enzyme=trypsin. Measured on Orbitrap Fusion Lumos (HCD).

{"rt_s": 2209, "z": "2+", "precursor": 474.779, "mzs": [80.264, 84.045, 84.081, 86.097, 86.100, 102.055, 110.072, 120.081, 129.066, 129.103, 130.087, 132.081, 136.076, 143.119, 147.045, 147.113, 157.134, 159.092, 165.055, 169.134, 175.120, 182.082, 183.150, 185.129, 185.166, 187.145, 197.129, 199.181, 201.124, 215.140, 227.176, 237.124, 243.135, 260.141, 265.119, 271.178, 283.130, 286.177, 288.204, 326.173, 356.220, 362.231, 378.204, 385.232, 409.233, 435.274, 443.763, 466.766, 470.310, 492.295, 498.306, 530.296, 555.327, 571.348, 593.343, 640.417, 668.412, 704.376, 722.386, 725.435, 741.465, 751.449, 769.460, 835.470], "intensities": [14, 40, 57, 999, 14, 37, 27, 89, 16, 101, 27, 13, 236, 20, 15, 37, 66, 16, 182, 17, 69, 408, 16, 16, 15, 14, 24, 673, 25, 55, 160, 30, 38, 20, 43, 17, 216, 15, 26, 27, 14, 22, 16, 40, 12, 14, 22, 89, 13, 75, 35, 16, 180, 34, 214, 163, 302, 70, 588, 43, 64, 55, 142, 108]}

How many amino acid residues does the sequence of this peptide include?
Peptide length = 8 residues.

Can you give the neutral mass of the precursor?
Taking the proton mass 1.00728 off the m/z and then multiplying by 2 gives 947.543 Da.

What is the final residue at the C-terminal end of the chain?
R = arginine.

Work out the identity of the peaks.
E-H2O immonium: 84.045
L/I immonium: 86.097
E immonium: 102.055
F immonium: 120.081
y1: 175.120
a2: 199.181
IE-CO internal: 215.140
b2: 227.176
IE internal: 243.135
y2-NH3: 271.178
y2: 288.204
b3: 356.220
y7-H2O²⁺: 409.233
y3: 435.274
y4: 492.295
y5: 593.343
y6-H2O: 704.376
y6: 722.386
y7: 835.470

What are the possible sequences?
IIETGFLR
Conf.: 0.99

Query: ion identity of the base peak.
m/z 86.097 is identified as L/I immonium, representing the immonium ion of leucine or isoleucine.

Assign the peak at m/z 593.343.
m/z 593.343 is labelled y5, which refers to the last 5 residues (TGFLR), charge 1+.

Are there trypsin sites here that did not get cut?
No site was missed.